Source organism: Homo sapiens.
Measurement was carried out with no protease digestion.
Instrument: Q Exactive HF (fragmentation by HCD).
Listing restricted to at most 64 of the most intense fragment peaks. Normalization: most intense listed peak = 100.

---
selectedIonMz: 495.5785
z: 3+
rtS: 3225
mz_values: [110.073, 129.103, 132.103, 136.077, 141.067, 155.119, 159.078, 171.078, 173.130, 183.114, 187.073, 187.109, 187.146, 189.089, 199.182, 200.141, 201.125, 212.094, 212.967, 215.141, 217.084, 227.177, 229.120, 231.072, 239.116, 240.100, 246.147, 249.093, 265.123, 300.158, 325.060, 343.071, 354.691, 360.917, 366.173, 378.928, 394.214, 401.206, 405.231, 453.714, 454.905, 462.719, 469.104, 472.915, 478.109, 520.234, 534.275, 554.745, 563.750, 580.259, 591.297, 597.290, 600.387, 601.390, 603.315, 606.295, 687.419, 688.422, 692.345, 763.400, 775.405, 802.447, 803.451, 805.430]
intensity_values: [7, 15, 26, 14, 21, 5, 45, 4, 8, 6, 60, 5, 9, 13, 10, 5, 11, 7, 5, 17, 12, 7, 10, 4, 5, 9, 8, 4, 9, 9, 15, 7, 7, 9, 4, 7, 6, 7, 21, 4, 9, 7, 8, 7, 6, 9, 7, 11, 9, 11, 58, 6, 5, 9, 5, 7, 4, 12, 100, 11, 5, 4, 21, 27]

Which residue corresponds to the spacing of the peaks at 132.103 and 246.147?
Subtraction gives 114.044, which matches the residue mass of asparagine (N) (114.043).

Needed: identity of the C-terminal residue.
Leucine or isoleucine, L/I.

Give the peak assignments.
132.103 = y1; 229.120 = y2-NH3; 246.147 = y2; 405.231 = a3; 453.714 = b7-H2O^2; 462.719 = b7^2; 520.234 = b8^2; 554.745 = b9-H2O^2; 563.750 = b9^2; 580.259 = b4

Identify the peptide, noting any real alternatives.
REFM[Oxidation]KDTDSINL (very high)

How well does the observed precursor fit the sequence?
That is an error of +10.7 ppm, since the calculated m/z is 495.5732.

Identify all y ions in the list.
y1 and y2.

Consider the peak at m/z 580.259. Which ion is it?
What appears at m/z 580.259 is b4, namely the first 4 residues (REFM), charge 1+.

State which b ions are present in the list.
b4, b7, b8 and b9.